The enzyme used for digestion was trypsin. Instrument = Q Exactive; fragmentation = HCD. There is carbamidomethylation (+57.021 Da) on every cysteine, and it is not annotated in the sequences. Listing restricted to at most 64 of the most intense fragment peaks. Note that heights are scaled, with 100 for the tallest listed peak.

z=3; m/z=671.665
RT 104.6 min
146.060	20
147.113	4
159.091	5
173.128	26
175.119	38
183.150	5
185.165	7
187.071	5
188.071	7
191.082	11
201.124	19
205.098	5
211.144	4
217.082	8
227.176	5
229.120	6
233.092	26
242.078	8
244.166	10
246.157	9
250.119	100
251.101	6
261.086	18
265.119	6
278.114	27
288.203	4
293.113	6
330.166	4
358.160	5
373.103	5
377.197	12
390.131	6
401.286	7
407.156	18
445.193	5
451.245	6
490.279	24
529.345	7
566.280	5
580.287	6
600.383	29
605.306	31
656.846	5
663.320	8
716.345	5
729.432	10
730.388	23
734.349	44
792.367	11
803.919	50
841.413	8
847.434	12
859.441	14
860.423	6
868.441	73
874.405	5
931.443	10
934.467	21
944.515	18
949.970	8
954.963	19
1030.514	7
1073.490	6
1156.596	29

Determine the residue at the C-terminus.
Arginine, symbol R.

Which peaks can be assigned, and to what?
175.119,y1
288.203,y2
401.286,y3
529.345,y4
600.383,y5
729.432,y6
944.515,y8
1156.596,y10
656.846,y11²⁺
730.388,y12²⁺
803.919,y13²⁺
868.441,y14²⁺
949.970,y15²⁺
278.114,b2
407.156,b3
859.441,y14-H2O²⁺
261.086,b2-NH3
390.131,b3-NH3
250.119,a2
227.176,internal LI
265.119,internal YE-CO
293.113,internal YE
451.245,internal FFR
580.287,internal EFFR

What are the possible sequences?
NYEFFRPDNTEAQLIR 0.99

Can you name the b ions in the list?
b2 and b3.

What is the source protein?
6-phosphofructo-2-kinase/fructose-2,6-bisphosphatase 1 (Pfkfb1, P07953), residues 90 to 105.